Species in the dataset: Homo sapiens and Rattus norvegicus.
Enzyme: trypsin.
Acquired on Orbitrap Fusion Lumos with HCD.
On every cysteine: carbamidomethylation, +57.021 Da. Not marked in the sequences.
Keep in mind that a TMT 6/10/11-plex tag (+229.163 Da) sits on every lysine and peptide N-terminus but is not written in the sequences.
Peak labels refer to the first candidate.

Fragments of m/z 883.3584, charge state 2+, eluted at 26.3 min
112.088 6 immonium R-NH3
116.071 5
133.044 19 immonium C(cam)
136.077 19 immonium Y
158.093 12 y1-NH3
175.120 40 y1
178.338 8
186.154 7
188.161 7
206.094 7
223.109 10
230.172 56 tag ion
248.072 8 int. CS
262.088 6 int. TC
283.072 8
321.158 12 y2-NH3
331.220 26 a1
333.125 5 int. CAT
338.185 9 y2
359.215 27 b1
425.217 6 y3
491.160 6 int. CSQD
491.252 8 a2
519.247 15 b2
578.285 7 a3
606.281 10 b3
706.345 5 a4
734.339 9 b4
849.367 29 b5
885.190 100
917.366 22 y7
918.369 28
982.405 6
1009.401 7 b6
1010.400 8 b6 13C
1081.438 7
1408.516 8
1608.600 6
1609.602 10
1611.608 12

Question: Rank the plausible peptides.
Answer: ECSQDCATCSYR - 0.99

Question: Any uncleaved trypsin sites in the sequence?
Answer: No, none.

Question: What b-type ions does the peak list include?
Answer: b1, b2, b3, b4, b5 and b6.